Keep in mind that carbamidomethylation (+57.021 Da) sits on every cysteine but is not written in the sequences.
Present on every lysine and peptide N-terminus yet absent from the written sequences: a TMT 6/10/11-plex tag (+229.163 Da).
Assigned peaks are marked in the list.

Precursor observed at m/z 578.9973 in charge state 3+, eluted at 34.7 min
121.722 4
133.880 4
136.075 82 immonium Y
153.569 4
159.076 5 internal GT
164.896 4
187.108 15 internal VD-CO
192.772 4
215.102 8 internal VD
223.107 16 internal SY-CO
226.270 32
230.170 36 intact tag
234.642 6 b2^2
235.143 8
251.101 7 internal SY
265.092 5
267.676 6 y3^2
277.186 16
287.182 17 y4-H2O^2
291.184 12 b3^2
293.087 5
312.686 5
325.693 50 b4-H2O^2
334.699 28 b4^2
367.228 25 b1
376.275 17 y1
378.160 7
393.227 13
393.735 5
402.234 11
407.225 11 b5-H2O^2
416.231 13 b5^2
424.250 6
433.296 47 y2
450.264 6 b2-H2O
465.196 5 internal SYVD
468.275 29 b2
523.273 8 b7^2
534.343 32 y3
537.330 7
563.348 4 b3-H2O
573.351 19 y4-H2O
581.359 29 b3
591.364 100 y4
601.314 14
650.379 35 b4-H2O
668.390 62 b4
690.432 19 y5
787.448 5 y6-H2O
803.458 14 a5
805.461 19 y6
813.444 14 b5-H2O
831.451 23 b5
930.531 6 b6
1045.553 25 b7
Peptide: HTLSYVDVGTGK
Match confidence: 99%
Elemental formula: C72[13C]8H129N17[15N]2O23; Error: -1.0 ppm; Explained intensity: 85%; Cleavages seen: 11 of 11; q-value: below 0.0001; Protein: Succinate dehydrogenase [ubiquinone] flavoprotein subunit, mitochondrial (SDHA, P31040); Position in protein: 625-636; Species: Homo sapiens; Neutral mass: 1733.970 Da; Stretches of unproven order: none

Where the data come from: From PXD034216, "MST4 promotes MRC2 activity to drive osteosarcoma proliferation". The sample is from Homo sapiens. Sample details: strain: SaOS-2; material: osteosarcoma cells; tmt mix: MST4 overexpression and empty vector control, three replicates each. Protease used: trypsin. Spectra from Orbitrap Fusion, fragmentation method HCD.